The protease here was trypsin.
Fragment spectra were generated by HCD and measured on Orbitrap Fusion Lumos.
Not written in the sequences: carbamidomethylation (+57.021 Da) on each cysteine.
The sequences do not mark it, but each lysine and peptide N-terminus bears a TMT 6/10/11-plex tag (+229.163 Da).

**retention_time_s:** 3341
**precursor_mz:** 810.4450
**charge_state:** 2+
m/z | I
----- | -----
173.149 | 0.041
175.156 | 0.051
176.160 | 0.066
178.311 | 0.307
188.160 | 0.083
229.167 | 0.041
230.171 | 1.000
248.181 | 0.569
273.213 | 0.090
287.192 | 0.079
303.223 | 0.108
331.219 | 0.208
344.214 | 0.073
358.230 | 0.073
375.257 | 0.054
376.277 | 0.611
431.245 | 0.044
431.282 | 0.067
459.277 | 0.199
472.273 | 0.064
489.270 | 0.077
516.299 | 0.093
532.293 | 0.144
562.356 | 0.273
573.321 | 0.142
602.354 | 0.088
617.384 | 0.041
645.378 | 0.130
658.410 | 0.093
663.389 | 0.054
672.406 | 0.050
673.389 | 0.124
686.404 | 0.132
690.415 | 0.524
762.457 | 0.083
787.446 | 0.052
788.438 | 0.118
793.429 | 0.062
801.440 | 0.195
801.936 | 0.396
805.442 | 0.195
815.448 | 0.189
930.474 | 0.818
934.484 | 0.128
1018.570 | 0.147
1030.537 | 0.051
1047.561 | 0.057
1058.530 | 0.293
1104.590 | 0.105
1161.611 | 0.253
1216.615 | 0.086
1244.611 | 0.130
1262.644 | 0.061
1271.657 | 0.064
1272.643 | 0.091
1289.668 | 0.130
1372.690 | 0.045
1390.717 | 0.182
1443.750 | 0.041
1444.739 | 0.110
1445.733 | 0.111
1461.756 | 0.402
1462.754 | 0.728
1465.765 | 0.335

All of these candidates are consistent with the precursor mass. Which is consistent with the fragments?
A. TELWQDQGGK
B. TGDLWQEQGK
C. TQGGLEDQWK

Chosen: C (TQGGLEDQWK).

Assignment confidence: firm
Fragment ions: cleaved tag = 230.171, a1 = 303.223, b1 = 331.219, y1 = 376.277, a2 = 431.282, b2 = 459.277, b3 = 516.299, y2 = 562.356, b4 = 573.321, a5 = 658.410, y3-H2O = 672.406, y3-NH3 = 673.389, b5 = 686.404, y3 = 690.415, precursor-H2O 2+ = 801.440, precursor-NH3 2+ = 801.936, y4 = 805.442, b6 = 815.448, b7 = 930.474, y5 = 934.484, y6-NH3 = 1030.537, y6 = 1047.561, b8 = 1058.530, y7 = 1104.590, y8 = 1161.611, a9 = 1216.615, b9 = 1244.611, y9-H2O = 1271.657, y9-NH3 = 1272.643, y9 = 1289.668